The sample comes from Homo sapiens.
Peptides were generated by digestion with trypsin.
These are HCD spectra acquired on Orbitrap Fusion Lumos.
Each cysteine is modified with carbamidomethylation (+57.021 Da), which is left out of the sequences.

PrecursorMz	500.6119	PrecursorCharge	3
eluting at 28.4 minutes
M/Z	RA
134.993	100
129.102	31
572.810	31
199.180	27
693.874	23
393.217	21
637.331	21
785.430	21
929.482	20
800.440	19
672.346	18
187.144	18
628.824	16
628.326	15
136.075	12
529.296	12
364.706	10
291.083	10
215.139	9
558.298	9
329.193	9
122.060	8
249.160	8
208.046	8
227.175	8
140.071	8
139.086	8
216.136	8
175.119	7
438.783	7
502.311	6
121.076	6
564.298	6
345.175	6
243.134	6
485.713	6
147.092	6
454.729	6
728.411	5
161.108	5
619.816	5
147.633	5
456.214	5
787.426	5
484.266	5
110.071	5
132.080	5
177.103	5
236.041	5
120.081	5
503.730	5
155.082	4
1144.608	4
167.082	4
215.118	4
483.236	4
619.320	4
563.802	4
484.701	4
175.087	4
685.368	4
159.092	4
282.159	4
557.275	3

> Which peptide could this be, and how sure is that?
ILESKEKNTQGPR, probability 99%

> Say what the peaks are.
175.119 (y_1+) | 199.180 (a_2+) | 227.175 (b_2+) | 329.193 (y_3+) | 345.175 (internal-ESK) | 529.296 (y_9++) | 558.298 (y_5+) | 563.802 (y_10-H2O++) | 564.298 (y_10-NH3++) | 572.810 (y_10++) | 628.326 (y_11-H2O++) | 628.824 (y_11-NH3++) | 637.331 (y_11++) | 672.346 (y_6+) | 685.368 (y_12-NH3++) | 693.874 (y_12++) | 800.440 (y_7+) | 929.482 (y_8+) | 1144.608 (y_10+)

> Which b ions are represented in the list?
b2.

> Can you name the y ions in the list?
y1, y3, y5, y6, y7, y8, y9, y10, y11 and y12.